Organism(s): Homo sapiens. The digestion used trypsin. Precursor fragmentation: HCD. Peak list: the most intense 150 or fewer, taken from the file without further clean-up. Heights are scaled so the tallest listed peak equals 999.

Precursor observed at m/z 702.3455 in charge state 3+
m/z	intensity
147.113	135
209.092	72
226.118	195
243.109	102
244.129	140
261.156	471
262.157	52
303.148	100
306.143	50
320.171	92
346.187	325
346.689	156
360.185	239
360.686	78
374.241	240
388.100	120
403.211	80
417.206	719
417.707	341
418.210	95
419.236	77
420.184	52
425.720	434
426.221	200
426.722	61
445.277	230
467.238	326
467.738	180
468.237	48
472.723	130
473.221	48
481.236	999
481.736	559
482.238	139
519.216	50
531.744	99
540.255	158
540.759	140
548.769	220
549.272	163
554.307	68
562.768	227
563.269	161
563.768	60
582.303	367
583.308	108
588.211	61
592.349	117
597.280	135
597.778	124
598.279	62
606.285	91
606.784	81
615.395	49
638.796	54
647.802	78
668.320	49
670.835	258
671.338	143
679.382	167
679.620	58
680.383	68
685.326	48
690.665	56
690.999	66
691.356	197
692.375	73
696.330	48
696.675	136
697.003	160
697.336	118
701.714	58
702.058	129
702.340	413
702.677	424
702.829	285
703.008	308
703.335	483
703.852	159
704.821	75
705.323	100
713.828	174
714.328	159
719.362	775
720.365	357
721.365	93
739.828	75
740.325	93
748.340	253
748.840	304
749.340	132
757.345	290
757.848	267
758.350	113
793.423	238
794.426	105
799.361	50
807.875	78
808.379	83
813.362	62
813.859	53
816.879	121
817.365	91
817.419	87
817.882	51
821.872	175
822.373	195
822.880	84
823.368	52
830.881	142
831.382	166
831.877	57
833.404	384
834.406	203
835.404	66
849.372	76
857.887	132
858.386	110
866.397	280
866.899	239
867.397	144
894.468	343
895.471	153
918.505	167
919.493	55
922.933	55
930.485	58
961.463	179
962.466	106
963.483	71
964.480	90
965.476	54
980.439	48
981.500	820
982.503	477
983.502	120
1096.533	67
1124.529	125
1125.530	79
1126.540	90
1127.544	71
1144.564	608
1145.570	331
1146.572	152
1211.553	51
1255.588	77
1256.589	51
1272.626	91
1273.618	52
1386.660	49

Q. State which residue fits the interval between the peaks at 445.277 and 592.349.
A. Spacing 147.072 -> phenylalanine (F), residue mass 147.068.

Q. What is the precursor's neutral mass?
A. Multiplying (m/z − 1.00728) by 3 gives a neutral mass of 2104.015 Da.

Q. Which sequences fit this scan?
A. YRVYHNQYSTNSFALNK
Confidence: secure, 99%

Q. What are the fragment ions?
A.
147.113: y1+
243.109: internal-NQ
244.129: y2-NH3+
261.156: y2+
262.157: y2+ isotope
303.148: b2-NH3+
306.143: internal-SFA
320.171: b2+
360.185: b5++
360.686: b5++ isotope
374.241: y3+
417.206: b6++
417.707: b6++ isotope
418.210: b6++ 2nd isotope
419.236: b3+
420.184: internal-NSFA
445.277: y4+
472.723: b7-NH3++
473.221: b7-NH3++ isotope
481.236: b7++
481.736: b7++ isotope
482.238: b7++ 2nd isotope
554.307: a4+
562.768: b8++
563.269: b8++ isotope
563.768: b8++ 2nd isotope
582.303: b4+
583.308: b4+ isotope
592.349: y5+
597.280: b9-H2O++
597.778: b9-H2O++ isotope
598.279: b9-H2O++ 2nd isotope
606.285: b9++
606.784: b9++ isotope
647.802: b10-H2O++
679.382: y6+
680.383: y6+ isotope
685.326: y12-NH3++
696.675: parent-NH3+++
702.340: parent+++
702.677: parent+++ isotope
703.008: parent+++ 2nd isotope
704.821: b11-H2O++
705.323: b11-H2O++ isotope
713.828: b11++
714.328: b11++ isotope
719.362: b5+
720.365: b5+ isotope
721.365: b5+ 2nd isotope
748.340: b12-H2O++
748.840: b12-H2O++ isotope
749.340: b12-H2O++ 2nd isotope
757.345: b12++
757.848: b12++ isotope
758.350: b12++ 2nd isotope
793.423: y7+
794.426: y7+ isotope
821.872: b13-H2O++
822.373: b13-NH3++
822.880: b13-NH3++ isotope
830.881: b13++
831.382: b13++ isotope
831.877: b13++ 2nd isotope
833.404: b6+
834.406: b6+ isotope
835.404: b6+ 2nd isotope
857.887: b14-NH3++
858.386: b14-NH3++ isotope
866.397: b14++
866.899: b14++ isotope
867.397: b14++ 2nd isotope
894.468: y8+
895.471: y8+ isotope
922.933: b15++
961.463: b7+
962.466: b7+ isotope
963.483: y9-H2O+
964.480: y9-NH3+
965.476: y9-NH3+ isotope
981.500: y9+
982.503: y9+ isotope
983.502: y9+ 2nd isotope
1096.533: a8+
1124.529: b8+
1125.530: b8+ isotope
1126.540: b8+ 2nd isotope
1127.544: b8+ 3rd isotope
1144.564: y10+
1145.570: y10+ isotope
1146.572: y10+ 2nd isotope
1211.553: b9+
1255.588: y11-NH3+
1256.589: y11-NH3+ isotope
1272.626: y11+
1386.660: y12+

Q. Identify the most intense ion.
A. Peak m/z 481.236 -> b7++: the first 7 residues (YRVYHNQ), charge 2+.

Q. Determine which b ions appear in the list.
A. b2, b3, b4, b5, b6, b7, b8, b9, b11, b12, b13, b14 and b15.

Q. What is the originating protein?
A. Nucleosome-remodeling factor subunit BPTF (BPTF, Q12830), residues 848 to 864.